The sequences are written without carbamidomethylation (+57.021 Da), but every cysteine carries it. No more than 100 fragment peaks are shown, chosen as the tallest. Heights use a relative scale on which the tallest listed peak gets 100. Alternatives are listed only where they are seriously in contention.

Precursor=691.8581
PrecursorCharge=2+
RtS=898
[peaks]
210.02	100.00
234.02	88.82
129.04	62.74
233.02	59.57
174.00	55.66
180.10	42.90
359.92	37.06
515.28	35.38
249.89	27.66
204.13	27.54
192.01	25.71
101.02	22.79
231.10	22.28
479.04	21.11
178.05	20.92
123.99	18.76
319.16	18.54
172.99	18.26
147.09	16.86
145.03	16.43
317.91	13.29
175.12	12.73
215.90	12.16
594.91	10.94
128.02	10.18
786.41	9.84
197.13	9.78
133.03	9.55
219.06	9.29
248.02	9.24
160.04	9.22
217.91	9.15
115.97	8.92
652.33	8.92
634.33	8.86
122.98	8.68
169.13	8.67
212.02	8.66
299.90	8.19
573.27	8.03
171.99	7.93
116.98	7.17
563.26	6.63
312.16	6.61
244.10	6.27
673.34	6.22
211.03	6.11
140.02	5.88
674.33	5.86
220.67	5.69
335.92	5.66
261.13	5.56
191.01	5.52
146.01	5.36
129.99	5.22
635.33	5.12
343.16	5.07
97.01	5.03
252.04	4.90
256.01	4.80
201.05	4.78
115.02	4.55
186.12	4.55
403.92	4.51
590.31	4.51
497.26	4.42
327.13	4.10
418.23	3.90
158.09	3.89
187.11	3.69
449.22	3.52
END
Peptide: IM(ox)QDVKHPVDGK [90%]
Calculated monoisotopic mass: 1381.7024 Da | Matched intensity: 12% | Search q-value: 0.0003 | From protein: Transferrin receptor protein 1 (Tfrc, Q62351) | Position in protein: 512-523 | Protein's organism: Mus musculus | Order not shown by the fragments: Q3-K6, G11-K12
Fragment assignments:
m/z 186.12: y2-H2O
m/z 187.11: y2-NH3
m/z 197.13: b2-CH4SO
m/z 204.13: y2
m/z 261.13: b2
m/z 319.16: y3
m/z 418.23: y4
m/z 515.28: y5
m/z 634.33: y6-H2O
m/z 635.33: y11++
m/z 652.33: y6

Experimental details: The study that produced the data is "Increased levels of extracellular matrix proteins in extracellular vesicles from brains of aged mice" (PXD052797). Taxon: Mus musculus. The sample: strain: C57BL/6J; material: brain extracellular vesicles. The peptides come from proteins digested with trypsin. Source instrument: Q Exactive HF.